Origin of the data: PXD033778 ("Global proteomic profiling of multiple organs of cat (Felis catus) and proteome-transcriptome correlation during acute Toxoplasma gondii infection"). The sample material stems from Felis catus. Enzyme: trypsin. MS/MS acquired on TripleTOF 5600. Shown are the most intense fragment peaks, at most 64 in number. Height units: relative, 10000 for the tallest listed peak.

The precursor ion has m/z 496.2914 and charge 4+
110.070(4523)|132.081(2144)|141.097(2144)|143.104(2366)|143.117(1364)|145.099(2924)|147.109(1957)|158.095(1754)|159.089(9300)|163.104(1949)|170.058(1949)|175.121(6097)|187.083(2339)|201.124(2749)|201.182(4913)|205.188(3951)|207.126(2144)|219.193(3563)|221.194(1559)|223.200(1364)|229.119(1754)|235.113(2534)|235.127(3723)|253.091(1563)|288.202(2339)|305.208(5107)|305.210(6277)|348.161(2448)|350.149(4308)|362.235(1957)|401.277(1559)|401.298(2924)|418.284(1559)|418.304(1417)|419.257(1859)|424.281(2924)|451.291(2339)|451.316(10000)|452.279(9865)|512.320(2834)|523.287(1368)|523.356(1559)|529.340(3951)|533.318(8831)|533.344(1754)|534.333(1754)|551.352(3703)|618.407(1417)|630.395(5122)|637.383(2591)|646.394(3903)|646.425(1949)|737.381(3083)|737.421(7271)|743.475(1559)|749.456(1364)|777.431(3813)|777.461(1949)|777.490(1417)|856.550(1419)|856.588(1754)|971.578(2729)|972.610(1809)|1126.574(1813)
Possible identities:
1) (itraq8)-IDLMPHDLITQLLR, 0.99
Calculated monoisotopic mass: 1981.1337 Da
Error: +1.4 ppm
Bonds covered: 10 of 13
Protein match: Gamma-tubulin complex component (TUBGCP2, A0ABI7X071)
Taxon: Felis catus
Fragment matches: 110.070 [imm H] | 158.095 [y1-17] | 175.121 [y1] | 288.202 [y2] | 305.210 [intact tag] | 418.304 [b1] | 512.320 [y4-17] | 529.340 [y4] | 533.318 [b2] | 618.407 [a3] | 630.395 [y5] | 743.475 [y6] | 749.456 [a4] | 777.461 [b4] | 856.550 [y7] | 971.578 [y8] | 1126.574 [b7]